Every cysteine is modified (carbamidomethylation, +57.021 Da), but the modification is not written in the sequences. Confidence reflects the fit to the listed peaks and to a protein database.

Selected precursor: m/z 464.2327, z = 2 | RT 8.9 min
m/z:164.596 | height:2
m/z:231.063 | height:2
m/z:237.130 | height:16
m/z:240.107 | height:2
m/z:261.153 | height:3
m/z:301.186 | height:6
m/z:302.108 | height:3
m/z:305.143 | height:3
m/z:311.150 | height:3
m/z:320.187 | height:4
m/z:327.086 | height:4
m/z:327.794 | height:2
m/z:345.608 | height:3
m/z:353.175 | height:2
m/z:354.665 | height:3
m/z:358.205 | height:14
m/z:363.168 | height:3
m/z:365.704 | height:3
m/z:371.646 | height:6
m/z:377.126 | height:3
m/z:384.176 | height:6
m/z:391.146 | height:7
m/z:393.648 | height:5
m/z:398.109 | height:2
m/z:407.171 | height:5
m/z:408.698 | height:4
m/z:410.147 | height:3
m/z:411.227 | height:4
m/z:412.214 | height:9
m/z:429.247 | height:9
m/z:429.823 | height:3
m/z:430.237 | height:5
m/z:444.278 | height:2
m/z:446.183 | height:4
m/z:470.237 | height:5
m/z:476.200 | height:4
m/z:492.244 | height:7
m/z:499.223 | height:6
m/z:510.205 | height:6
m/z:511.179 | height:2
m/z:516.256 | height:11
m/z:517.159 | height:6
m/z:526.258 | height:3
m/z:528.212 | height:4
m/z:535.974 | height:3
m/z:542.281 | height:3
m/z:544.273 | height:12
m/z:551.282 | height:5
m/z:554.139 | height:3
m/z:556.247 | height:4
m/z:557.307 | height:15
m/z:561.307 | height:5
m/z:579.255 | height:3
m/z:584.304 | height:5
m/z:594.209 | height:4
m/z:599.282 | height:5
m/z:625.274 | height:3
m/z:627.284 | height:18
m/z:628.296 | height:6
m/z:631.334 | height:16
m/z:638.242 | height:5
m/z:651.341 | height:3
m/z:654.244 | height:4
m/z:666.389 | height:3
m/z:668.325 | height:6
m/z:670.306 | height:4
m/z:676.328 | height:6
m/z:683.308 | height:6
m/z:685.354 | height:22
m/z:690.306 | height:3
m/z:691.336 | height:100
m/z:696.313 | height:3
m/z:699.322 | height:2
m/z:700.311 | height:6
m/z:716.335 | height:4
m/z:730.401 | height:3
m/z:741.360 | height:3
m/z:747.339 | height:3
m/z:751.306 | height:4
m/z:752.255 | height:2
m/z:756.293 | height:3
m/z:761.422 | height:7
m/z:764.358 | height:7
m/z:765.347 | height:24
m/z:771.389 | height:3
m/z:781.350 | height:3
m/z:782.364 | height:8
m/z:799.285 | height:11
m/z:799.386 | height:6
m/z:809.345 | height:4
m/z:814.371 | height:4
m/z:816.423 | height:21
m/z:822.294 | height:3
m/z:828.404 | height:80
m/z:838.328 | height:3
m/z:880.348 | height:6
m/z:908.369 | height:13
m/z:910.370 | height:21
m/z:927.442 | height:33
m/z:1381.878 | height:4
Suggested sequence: VHFDQPGK
Match probability: 0.99
Theoretical neutral mass: 926.4610 Da; Explained intensity: 34%; Neutral mass: 926.451 Da; Stretches of unproven order: P6-G7
What each peak is: 301.19 [y3], 429.25 [y4], 544.27 [y5], 691.34 [y6], 828.40 [y7], 237.13 [b2], 499.22 [b4], 627.28 [b5], 781.35 [b7], 412.21 [y4-NH3], 526.26 [y5-H2O], 305.14 [b5-H2O²⁺]

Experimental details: Organism(s): Periconia digitata. Sample details: strain: Y3 (CNCM I-4278); material: mycelium. Protease: trypsin. The data come from timsTOF Pro.